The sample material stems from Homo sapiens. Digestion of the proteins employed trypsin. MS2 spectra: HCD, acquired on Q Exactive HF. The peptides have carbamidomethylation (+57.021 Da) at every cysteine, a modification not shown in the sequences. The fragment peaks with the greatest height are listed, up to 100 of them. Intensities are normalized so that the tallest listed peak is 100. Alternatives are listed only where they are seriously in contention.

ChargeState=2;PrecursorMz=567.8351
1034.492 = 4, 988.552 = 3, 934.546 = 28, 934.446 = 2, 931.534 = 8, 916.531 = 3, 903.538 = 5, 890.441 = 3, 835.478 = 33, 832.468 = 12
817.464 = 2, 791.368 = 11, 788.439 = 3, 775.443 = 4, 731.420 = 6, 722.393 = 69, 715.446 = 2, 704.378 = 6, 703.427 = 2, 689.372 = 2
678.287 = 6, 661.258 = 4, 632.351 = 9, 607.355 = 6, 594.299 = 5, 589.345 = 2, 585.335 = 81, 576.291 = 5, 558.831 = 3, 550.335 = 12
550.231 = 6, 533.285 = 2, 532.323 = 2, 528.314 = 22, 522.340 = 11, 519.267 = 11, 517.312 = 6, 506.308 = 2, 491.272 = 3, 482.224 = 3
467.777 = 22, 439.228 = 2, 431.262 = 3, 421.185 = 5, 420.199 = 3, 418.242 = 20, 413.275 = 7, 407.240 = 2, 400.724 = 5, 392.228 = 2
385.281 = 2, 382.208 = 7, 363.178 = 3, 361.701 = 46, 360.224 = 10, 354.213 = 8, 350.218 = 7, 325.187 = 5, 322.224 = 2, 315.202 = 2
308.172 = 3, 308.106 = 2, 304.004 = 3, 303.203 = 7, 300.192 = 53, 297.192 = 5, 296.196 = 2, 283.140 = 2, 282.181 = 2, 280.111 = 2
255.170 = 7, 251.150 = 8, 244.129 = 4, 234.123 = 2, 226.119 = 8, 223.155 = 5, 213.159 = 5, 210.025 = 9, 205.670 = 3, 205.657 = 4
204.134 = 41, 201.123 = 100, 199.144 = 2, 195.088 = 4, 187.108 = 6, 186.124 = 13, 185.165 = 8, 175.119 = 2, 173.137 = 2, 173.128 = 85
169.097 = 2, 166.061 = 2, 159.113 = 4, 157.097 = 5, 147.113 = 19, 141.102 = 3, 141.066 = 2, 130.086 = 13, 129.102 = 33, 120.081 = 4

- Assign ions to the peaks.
  147.11 → y1
204.13 → y2
303.20 → y3
360.22 → y4
431.26 → y5
528.31 → y6
585.34 → y7
722.39 → y8
361.70 → y8^2
835.48 → y9
418.24 → y9^2
934.55 → y10
467.78 → y10^2
517.31 → y11^2
201.12 → b2
300.19 → b3
413.28 → b4
550.34 → b5
607.36 → b6
775.44 → b8
832.47 → b9
931.53 → b10
988.55 → b11
129.10 → y1-H2O
130.09 → y1-NH3
186.12 → y2-H2O
187.11 → y2-NH3
282.18 → b3-H2O
532.32 → b5-H2O
589.35 → b6-H2O
173.13 → a2
385.28 → a4
522.34 → a5
903.54 → a10
558.83 → parent-H2O^2
141.10 → PA-CO internal
157.10 → GV internal
169.10 → PA internal
185.17 → VL-CO internal
195.09 → HG internal
199.14 → VV internal
213.16 → VL internal
223.16 → LH-CO internal
226.12 → GPA internal
251.15 → LH internal
283.14 → GPAG internal
308.17 → LHG internal
325.19 → PAGV internal
350.22 → VLH internal
363.18 → HGPA internal
382.21 → PAGVG internal
407.24 → VLHG internal

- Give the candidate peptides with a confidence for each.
  TVVLHGPAGVGK
Confidence: 99%
Could also be: none

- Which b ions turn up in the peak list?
  b2, b3, b4, b5, b6, b8, b9, b10 and b11.